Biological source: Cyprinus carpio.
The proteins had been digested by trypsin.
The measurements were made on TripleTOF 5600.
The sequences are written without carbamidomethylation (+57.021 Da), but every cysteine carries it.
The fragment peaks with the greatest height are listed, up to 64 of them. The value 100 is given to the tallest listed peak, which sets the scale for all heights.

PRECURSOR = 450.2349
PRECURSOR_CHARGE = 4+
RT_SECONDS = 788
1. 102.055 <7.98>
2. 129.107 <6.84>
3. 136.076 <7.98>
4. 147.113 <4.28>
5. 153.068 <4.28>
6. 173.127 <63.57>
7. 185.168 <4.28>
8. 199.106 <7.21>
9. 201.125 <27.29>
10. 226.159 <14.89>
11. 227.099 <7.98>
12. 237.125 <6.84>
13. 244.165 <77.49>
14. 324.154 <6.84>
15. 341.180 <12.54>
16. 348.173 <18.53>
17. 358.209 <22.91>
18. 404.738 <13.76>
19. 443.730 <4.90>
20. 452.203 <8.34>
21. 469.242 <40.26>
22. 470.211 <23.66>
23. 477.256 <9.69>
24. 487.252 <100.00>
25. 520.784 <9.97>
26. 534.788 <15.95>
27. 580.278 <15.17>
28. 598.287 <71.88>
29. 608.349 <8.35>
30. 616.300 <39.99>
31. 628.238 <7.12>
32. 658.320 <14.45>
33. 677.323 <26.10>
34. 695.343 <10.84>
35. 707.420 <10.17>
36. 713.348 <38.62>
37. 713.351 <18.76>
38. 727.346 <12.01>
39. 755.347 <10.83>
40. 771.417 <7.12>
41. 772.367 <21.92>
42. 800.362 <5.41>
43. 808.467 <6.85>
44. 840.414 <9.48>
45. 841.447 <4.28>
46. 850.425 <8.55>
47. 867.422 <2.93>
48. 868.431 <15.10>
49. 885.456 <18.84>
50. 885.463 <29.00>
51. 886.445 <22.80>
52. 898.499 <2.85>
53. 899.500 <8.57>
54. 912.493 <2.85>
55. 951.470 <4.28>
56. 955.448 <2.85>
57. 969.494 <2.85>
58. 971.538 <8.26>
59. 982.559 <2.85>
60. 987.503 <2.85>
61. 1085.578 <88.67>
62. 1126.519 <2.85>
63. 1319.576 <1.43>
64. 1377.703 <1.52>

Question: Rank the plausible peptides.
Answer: TVIKQHTYNPEENPK
ID confidence: confident, 99%
Alternative assignments: n/a

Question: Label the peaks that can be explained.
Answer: immonium E = 102.055; immonium Y = 136.076; y1 = 147.113; a2 = 173.127; b2 = 201.125; y2 = 244.165; y3-NH3 = 341.180; y6-H2O++ = 348.173; y3 = 358.209; b7++ = 404.738; y4-H2O = 469.242; y4 = 487.252; y5-H2O = 598.287; y5 = 616.300; y6-H2O = 695.343; b6 = 707.420; y6 = 713.348; b7 = 808.467; y14-NH3++ = 840.414; b8 = 971.538; b9 = 1085.578

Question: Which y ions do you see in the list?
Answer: y1, y2, y3, y4, y5 and y6.